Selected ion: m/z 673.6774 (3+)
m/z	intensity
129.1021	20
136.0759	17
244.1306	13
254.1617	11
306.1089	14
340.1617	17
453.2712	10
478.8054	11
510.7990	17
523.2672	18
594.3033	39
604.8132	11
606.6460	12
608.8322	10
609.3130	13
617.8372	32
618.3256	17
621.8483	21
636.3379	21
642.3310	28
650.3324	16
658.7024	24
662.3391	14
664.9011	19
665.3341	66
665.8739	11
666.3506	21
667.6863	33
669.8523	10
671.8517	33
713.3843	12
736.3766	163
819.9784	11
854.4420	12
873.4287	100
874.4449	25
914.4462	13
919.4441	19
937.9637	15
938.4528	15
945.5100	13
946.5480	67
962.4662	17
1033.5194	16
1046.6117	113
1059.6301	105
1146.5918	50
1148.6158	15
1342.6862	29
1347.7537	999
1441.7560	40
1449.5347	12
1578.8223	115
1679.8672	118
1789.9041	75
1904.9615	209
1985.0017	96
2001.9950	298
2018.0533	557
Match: NPQTHVIENLHAAAYRNA
Confidence in the match: confident, 99%
Elemental formula: C87H135N29O27; Theoretical neutral mass: 2018.0082 Da; Matched intensity: 30%; Cleavages seen: 11 of 17; Protein's organism: Homo sapiens; Observed mass: 2018.010 Da
Fragment assignments:
129.1021	20	unknown
136.0759	17	immonium Y
244.1306	13	unknown
254.1617	11	unknown
306.1089	14	unknown
340.1617	17	b3
453.2712	10	unknown
478.8054	11	unknown
510.7990	17	unknown
523.2672	18	y4
594.3033	39	y5
604.8132	11	unknown
606.6460	12	unknown
608.8322	10	unknown
609.3130	13	unknown
617.8372	32	unknown
618.3256	17	unknown
621.8483	21	unknown
636.3379	21	unknown
642.3310	28	b11^2
650.3324	16	unknown
658.7024	24	unknown
662.3391	14	unknown
664.9011	19	unknown
665.3341	66	y6
665.8739	11	unknown
666.3506	21	unknown
667.6863	33	precursor-H2O^3
669.8523	10	unknown
671.8517	33	y12^2
713.3843	12	unknown
736.3766	163	y7
819.9784	11	unknown
854.4420	12	unknown
873.4287	100	y8
874.4449	25	unknown
914.4462	13	unknown
919.4441	19	unknown
937.9637	15	unknown
938.4528	15	unknown
945.5100	13	unknown
946.5480	67	unknown
962.4662	17	unknown
1033.5194	16	b9
1046.6117	113	unknown
1059.6301	105	unknown
1146.5918	50	b10
1148.6158	15	unknown
1342.6862	29	y12
1347.7537	999	unknown
1441.7560	40	y13
1449.5347	12	unknown
1578.8223	115	y14
1679.8672	118	y15
1789.9041	75	y16-H2O
1904.9615	209	y17
1985.0017	96	unknown
2001.9950	298	unknown
2018.0533	557	unknown

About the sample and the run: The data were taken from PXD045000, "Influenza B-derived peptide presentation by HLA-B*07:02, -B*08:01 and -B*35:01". Sample origin: Homo sapiens. The sample: strain: C1R.B*07:02; material: B-lymphoblastoid cells; genotype: transfected with HLA-B*07:02; treatment: uninfected; extract: HLA class I peptides immunopurified with W6/32 antibody; fraction: pool 6. Take into account that no protease digestion was applied to these peptides. Spectra were acquired on Q Exactive.